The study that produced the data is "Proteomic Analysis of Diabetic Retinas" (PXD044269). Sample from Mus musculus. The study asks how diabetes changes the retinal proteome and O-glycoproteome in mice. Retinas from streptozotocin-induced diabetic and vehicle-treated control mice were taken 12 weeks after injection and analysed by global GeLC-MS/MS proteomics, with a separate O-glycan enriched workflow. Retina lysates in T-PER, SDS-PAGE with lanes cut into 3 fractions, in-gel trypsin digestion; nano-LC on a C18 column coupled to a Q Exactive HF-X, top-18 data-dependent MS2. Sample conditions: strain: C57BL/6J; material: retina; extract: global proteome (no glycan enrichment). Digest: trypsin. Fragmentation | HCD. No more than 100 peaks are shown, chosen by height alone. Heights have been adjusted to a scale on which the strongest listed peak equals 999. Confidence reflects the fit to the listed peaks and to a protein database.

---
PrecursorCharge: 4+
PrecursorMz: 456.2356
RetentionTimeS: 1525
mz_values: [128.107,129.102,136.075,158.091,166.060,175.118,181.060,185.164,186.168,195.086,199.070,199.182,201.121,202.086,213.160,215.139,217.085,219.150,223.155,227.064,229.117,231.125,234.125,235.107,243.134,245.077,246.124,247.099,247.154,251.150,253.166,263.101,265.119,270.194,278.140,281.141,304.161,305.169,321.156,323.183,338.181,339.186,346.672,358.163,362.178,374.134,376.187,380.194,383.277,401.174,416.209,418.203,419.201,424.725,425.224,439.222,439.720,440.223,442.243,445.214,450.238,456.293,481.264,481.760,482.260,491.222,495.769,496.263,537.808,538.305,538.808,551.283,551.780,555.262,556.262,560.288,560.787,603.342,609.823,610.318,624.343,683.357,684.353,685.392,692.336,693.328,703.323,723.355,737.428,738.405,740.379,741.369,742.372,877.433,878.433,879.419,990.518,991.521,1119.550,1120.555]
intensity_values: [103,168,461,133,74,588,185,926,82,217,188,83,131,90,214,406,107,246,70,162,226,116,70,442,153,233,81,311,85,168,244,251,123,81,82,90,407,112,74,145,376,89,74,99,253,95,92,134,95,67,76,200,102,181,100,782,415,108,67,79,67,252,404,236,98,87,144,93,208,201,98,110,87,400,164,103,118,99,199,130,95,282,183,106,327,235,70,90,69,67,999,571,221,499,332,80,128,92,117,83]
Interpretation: VLEDFVEIHGKHNER
Certainty: 99%
PTMs: none; Calculated monoisotopic mass: 1820.9169 Da; Mass error: -2.0 ppm; Explained intensity: 44%; Backbone bonds with an ion: 11 of 14; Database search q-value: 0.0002; Species: Mus musculus; Residues the ladder does not order: V1-L2, E3-F5
Interpreted peaks: 158.091 [y1-NH3] | 175.118 [y1] | 185.164 [a2] | 186.168 [a2 isotope] | 213.160 [b2] | 278.140 [y4++] | 304.161 [y2] | 323.183 [internal-HGK] | 358.163 [internal-LED] | 362.178 [y6-NH3++] | 376.187 [internal-FVE] | 380.194 [internal-EIH] | 401.174 [y3-NH3] | 418.203 [y3] | 439.222 [y7++] | 439.720 [y7++ isotope] | 440.223 [y7++ 2nd isotope] | 495.769 [y8++] | 551.283 [y9-H2O++] | 551.780 [y9-H2O++ isotope] | 555.262 [y4] | 556.262 [y4 isotope] | 560.288 [y9++] | 560.787 [y9++ isotope] | 609.823 [y10++] | 683.357 [y5] | 723.355 [y6-NH3] | 740.379 [y6] | 877.433 [y7] | 878.433 [y7 isotope] | 990.518 [y8] | 991.521 [y8 isotope] | 1119.550 [y9] | 1120.555 [y9 isotope]